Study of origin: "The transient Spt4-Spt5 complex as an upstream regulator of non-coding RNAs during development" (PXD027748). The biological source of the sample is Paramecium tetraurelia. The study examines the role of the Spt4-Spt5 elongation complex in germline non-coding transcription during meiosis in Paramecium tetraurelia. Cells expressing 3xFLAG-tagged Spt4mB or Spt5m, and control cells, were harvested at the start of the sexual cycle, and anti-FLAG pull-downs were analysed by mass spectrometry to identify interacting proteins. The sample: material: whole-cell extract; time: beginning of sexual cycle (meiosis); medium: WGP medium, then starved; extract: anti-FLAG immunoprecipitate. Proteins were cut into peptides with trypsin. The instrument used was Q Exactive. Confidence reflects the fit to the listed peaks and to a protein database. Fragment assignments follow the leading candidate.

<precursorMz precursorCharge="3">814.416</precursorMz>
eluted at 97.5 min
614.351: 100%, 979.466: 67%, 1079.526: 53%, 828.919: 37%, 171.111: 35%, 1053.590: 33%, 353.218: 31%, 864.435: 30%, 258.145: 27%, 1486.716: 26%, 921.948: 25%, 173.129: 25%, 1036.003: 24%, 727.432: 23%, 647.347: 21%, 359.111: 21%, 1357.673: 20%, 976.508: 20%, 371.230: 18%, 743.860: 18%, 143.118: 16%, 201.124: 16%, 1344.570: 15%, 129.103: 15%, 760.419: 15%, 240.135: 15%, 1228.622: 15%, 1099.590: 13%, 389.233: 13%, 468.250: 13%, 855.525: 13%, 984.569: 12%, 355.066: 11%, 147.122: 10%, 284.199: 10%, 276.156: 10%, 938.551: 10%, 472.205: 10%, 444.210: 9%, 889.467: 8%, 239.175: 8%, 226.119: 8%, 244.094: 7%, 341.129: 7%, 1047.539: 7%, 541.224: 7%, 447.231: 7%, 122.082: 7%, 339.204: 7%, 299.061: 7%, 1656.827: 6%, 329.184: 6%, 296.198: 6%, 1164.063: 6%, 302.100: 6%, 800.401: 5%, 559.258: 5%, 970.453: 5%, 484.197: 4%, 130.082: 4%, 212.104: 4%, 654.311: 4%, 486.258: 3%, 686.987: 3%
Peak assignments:
m/z 276.156: y(2)
m/z 389.233: y(3)
m/z 614.351: y(5)
m/z 727.432: y(6)
m/z 855.525: y(7)
m/z 984.569: y(8)
m/z 1099.590: y(9)
m/z 1228.622: y(10)
m/z 1357.673: y(11)
m/z 1486.716: y(12)
m/z 743.860: y(12)++
m/z 800.401: y(13)++
m/z 1656.827: y(14)
m/z 828.919: y(14)++
m/z 864.435: y(15)++
m/z 921.948: y(16)++
m/z 979.466: y(17)++
m/z 1036.003: y(18)++
m/z 1079.526: y(19)++
m/z 171.111: b(2)
m/z 284.199: b(3)
m/z 371.230: b(4)
m/z 129.103: y(1)-H2O
m/z 258.145: y(2)-H2O
m/z 970.453: y(17)-H2O++
m/z 353.218: b(4)-H2O
m/z 143.118: a(2)
m/z 173.129: LS-CO internal
m/z 201.124: LS internal
m/z 226.119: PQ internal
m/z 244.094: DAG internal
Likeliest peptide: LGLSIDDAGIEEEDEKLPQLEK
Assignment confidence: 0.99
Other possibilities: nothing close
PTMs: none | Molecular formula: C105H173N25O41 | Share of listed intensity explained: 70% | Measured neutral mass: 2440.226 Da